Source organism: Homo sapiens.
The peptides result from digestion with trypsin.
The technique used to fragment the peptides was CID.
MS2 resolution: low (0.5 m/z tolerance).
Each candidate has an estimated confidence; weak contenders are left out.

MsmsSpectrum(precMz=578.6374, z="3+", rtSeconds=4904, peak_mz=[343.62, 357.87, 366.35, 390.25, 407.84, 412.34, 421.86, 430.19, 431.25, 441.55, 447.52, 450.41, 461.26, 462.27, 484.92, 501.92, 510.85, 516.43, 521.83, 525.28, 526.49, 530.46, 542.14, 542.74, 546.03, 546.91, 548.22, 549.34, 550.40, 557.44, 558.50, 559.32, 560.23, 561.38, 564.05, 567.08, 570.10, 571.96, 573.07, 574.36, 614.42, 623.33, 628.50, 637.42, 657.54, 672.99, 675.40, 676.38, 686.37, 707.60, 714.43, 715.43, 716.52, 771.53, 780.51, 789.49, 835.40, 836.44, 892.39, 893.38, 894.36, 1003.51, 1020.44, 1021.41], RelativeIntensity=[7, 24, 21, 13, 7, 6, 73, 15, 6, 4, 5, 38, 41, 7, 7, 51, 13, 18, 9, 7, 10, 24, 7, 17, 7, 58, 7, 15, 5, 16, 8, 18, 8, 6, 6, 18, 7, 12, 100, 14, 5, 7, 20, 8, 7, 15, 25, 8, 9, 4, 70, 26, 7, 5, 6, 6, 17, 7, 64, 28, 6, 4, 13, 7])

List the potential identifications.
(tmt)-LSFHQGC(cam)TIASQR
Probability: 99%
Not ruled out: n/a

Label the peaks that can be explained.
357.87 b4 2+, 390.25 y3, 412.34 b2-H2O, 421.86 b5 2+, 450.41 b6 2+, 461.26 y4, 462.27 y4 isotope, 501.92 y9-H2O 2+, 510.85 y9 2+, 530.46 b7 2+, 549.34 a3, 559.32 b3-H2O, 560.23 b3-H2O isotope, 574.36 y5, 628.50 b9-H2O 2+, 637.42 b9 2+, 672.99 b10 2+, 675.40 y6, 676.38 y6 isotope, 714.43 b4, 715.43 b4 isotope, 780.51 b12 2+, 835.40 y7, 836.44 y7 isotope, 892.39 y8, 893.38 y8 isotope, 1003.51 y9-NH3, 1020.44 y9, 1021.41 y9 isotope

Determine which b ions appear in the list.
b4, b5, b6, b7, b9, b10 and b12.

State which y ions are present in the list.
y3, y4, y5, y6, y7, y8 and y9.

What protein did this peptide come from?
CD70 antigen (CD70, P32970), residues 145 to 157.

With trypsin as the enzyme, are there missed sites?
None.